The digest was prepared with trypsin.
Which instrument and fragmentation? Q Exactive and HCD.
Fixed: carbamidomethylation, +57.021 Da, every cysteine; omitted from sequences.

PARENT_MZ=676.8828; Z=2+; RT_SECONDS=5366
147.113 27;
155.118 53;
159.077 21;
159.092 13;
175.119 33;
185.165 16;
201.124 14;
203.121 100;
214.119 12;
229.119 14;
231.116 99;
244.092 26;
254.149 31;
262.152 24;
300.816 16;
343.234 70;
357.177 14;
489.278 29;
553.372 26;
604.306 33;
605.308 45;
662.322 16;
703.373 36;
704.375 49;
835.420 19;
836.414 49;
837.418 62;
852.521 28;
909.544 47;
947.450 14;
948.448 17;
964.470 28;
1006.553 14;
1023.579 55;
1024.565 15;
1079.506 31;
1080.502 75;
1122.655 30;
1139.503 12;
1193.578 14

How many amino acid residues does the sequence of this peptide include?
Length: 13 residues.

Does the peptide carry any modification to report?
No modifications to list.

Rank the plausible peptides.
{"VMVNGPTTPIPVK": "confident"}

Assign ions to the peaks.
147.113 (y1); 203.121 (a2); 231.116 (b2); 343.234 (y3); 357.177 (internal-GPTT); 553.372 (y5); 852.521 (y8); 909.544 (y9); 1006.553 (y10-NH3); 1023.579 (y10); 1122.655 (y11)

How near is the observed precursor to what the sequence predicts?
Computed m/z 676.8840, giving -1.7 ppm error.

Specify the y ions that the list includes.
y1, y3, y5, y8, y9, y10 and y11.

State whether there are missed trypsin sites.
There are none.

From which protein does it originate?
Pyruvate carboxylase, mitochondrial (Pc, P52873), residues 507 to 519.